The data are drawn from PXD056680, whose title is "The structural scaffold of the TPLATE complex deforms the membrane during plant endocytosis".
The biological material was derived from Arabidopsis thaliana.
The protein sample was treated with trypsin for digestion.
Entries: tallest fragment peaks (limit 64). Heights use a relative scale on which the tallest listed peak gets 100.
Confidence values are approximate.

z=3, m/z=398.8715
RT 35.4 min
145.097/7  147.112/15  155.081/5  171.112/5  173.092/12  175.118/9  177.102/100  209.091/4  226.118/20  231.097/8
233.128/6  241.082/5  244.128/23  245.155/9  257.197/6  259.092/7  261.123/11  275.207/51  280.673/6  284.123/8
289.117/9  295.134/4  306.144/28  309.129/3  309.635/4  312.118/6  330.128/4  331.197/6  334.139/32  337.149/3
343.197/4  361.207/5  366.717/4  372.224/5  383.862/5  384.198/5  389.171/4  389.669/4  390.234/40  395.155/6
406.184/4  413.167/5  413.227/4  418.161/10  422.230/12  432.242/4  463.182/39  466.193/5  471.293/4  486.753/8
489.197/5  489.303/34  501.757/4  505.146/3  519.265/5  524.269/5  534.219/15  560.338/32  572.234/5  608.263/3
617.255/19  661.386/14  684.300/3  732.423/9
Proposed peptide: (cam)-FEEATAVDKK
Match probability: 80%
Not ruled out: FE(cam)EATAVDKK (10%)
Matched peaks for the first candidate: a1 (177.102), y2 (275.207), y3 (390.234), b3 (463.182), y4 (489.303), y5 (560.338), b2 (334.139), a2 (306.144), int. DK (244.128), b5-H2O (617.255), y1 (147.112), b4 (534.219), y6 (661.386), int. AT (173.092), y8-H2O^2 (422.230), y4^2 (245.155), y7 (732.423), int. EE-CO (231.097), y9-H2O^2 (486.753), int. EE (259.092), int. AT-CO (145.097), y5^2 (280.673), y2-H2O (257.197), y6^2 (331.197), int. EEA-H2O (312.118), int. EE-H2O (241.082), int. AT-H2O (155.081), y3-H2O (372.224), int. AV (171.112), y7^2 (366.717), int. VDK (343.197), y4-H2O (471.293), int. EEA (330.128)